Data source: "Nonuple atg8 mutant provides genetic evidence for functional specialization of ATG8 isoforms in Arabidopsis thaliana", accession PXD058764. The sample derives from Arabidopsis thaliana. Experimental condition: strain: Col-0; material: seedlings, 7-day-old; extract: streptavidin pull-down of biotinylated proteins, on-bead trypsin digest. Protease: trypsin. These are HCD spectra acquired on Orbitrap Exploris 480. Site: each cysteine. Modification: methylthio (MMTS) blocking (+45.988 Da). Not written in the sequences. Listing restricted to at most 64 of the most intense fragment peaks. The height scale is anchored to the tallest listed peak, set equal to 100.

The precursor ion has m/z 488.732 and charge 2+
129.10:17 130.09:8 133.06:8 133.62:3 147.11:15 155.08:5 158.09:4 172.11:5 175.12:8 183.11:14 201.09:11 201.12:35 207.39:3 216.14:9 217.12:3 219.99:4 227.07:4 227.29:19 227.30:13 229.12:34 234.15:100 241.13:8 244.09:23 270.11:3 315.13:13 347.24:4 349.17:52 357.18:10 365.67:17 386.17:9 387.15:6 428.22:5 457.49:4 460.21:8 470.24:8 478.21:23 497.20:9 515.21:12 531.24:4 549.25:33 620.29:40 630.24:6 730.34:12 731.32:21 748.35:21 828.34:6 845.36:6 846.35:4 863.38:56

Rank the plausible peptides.
IDQAAEN[Deamidated]SK
Confidence: confident

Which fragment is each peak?
147.11: y1, 234.15: y2, 349.17: y3, 478.21: y4, 549.25: y5, 620.29: y6, 748.35: y7, 863.38: y8, 229.12: b2, 357.18: b3, 428.22: b4, 129.10: y1-H2O, 130.09: y1-NH3, 216.14: y2-H2O, 217.12: y2-NH3, 460.21: y4-H2O, 531.24: y5-H2O, 730.34: y7-H2O, 731.32: y7-NH3, 365.67: y7-H2O++, 845.36: y8-H2O, 846.35: y8-NH3, 201.12: a2, 201.09: int(AE), 244.09: int(DQ), 315.13: int(DQA), 386.17: int(DQAA), 387.15: int(AAEN[Deamidated])

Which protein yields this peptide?
Dynamin-2A (DRP2A, Q9SE83), residues 206 to 214; it is shared, with other genes numbering 3.

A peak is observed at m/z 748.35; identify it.
That's y7 at m/z 748.35, in other words the last 7 residues (QAAENSK), charge 1+.

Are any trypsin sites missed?
There are none.